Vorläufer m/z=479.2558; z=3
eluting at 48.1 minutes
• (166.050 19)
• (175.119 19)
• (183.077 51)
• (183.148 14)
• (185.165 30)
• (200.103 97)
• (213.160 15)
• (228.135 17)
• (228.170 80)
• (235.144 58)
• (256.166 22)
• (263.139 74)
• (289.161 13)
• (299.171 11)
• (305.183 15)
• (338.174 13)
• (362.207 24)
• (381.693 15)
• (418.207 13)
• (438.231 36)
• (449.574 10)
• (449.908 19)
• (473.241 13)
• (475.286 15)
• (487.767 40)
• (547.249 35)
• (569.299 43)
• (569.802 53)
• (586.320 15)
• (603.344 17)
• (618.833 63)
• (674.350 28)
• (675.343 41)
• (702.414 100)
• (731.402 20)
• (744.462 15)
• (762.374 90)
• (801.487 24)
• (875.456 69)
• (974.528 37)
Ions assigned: y(1) at 175.119, b(2)-17 at 183.077, internal VL-28 at 185.165, b(2) at 200.103, internal VL at 213.160, internal QV at 228.135, internal VY-28 at 235.144, internal VY at 263.139, y(3) at 289.161, b(3) at 299.171, y(6)(2+) at 338.174, internal VYV at 362.207, y(7)(2+) at 381.693, y(4) at 418.207, y(8)(2+) at 438.231, y(9)(2+) at 487.767, y(5) at 547.249, y(10)(2+) at 569.299, y(10)(2+) isotope at 569.802, y(11)(2+) at 618.833, y(12)-17(2+) at 674.350, y(6) at 675.343, y(7) at 762.374, y(8) at 875.456, y(9) at 974.528
Sequences that fit:
* AQVYVLSKEEGGR 99%
PTMs: none | Chemical formula: C62H102N18O21 | Error: -0.8 ppm | Intensity explained: 71% | Bond coverage: 10 of 12 | Protein's organism: Aquifex aeolicus | Order not shown by the fragments: A1-Q2

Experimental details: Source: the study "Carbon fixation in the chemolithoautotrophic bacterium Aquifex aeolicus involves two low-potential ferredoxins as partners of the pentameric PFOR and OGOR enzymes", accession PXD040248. Biological source: Aquifex aeolicus. The sample: strain: VF5; material: cells; medium: SME mineral medium with H2/CO2 and thiosulfate; time: late exponential phase; extract: soluble fraction. The protein sample was treated with trypsin for digestion. Acquired on Q Exactive with HCD.